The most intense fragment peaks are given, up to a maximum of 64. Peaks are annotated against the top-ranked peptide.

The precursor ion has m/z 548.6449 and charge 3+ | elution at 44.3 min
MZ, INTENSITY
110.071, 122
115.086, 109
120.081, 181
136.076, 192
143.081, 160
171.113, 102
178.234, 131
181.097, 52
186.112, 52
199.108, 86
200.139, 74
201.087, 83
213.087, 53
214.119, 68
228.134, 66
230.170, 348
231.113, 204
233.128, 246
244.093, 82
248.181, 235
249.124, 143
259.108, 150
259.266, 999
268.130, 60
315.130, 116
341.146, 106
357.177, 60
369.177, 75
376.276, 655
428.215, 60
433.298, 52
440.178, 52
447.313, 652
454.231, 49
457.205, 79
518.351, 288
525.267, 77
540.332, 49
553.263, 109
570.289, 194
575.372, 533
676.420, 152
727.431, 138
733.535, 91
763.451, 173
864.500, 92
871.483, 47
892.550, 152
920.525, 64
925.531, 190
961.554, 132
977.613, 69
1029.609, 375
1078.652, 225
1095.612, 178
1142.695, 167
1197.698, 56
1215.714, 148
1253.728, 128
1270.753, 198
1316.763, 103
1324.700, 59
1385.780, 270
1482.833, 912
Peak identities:
115.086 → a2
143.081 → b2
214.119 → b3
230.170 → intact tag
315.130 → internal AEN
357.177 → internal ENI
376.276 → y1
428.215 → internal AENI
440.178 → b5-NH3
447.313 → y2
457.205 → b5
518.351 → y3
553.263 → b6-NH3
570.289 → b6
575.372 → y4
676.420 → y5
763.451 → y6
864.500 → y7
961.554 → y8
Possible peptides:
- AAAENIIPTSTGAAK(+229.16)	99%
Modifications: a TMT 6/10/11-plex tag on K15
Monoisotopic mass: 1642.9093 Da
Mass error: +2.2 ppm
Cleavages seen: 12 of 14
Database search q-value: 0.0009
Organism: Bacillus subtilis
Precursor neutral mass: 1642.913 Da
Residues the ladder does not order: E4-N5

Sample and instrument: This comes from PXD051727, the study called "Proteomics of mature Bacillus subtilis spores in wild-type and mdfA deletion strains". Sample from Bacillus subtilis PY79. Sample details: strain: PY79; material: mature spores; extract: high pH reversed-phase peptide fraction; fraction: 2. Proteins were cut into peptides with trypsin. The peptides were measured on Orbitrap Fusion.